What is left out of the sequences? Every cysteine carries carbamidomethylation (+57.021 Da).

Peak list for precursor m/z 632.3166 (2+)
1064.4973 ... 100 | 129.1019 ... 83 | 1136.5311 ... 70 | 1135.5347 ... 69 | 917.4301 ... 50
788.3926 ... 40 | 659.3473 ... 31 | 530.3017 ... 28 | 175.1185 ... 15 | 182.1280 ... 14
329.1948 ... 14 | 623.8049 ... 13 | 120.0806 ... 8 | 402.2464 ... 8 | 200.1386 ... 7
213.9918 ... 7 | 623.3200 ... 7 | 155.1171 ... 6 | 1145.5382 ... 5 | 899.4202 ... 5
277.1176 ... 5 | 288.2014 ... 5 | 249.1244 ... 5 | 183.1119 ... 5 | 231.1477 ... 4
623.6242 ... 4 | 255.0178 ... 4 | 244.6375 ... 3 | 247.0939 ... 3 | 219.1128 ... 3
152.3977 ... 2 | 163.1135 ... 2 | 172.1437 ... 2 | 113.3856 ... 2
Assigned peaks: y1 +R 175.1185, y2 +L 288.2014, y3 +N 402.2464, y4 +Q 530.3017, y5 +E 659.3473, y6 +E 788.3926, y7 +E 917.4301, y8 +F 1064.4973, y9 +A 1135.5347, b2 +KA 200.1386, y7-H2O 899.4202, b2-H2O 182.1280, b2-NH3 183.1119, b3-H2O 329.1948, a2 172.1437, parent-H2O^2 623.3200, parent-NH3^2 623.8049, int(AF) 219.1128, int(FE-CO) 249.1244, int(FE) 277.1176, immonium F 120.0806, y9 iso1 1136.5311
Assignment: KAFEEEQNLR
Probability: 99%
Competing matches: nothing close
Mods: none | From protein: 4-hydroxyphenylpyruvate dioxygenase (HPD, P32754) | Species: Homo sapiens | Precursor neutral mass: 1262.619 Da | Order taken from the database: none

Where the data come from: Species of origin: Homo sapiens. Precursors were fragmented using HCD.